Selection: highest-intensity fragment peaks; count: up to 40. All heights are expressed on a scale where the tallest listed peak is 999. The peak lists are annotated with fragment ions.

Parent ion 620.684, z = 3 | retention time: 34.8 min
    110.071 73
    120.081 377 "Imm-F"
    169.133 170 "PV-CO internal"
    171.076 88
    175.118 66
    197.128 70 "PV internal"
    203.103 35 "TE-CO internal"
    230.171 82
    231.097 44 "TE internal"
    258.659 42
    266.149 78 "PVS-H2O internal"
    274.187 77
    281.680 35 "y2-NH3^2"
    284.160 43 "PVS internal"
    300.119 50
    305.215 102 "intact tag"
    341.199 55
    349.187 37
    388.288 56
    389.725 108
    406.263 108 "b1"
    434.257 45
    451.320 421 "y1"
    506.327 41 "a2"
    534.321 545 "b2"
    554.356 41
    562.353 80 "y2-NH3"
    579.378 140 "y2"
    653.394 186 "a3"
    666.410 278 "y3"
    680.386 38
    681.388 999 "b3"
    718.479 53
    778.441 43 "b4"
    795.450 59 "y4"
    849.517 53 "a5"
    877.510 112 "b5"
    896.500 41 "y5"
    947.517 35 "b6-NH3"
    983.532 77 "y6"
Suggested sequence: [TMTpro]-TQFPVSTESQK[TMTpro]
How sure: 99%
PTMs: a TMTpro tag on the N-terminus and a TMTpro tag on K11
Formula: C70[13C]14H136N16[15N]4O26
Calculated monoisotopic mass: 1859.0286 Da
Bond coverage: 10 of 10
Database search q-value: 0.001
Measured neutral mass: 1859.030 Da
Residues whose order the peaks leave open: none

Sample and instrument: In terms of species, the sample is from Homo sapiens. Sample conditions: material: cells. The proteins had been digested by trypsin. Spectra were acquired by HCD fragmentation.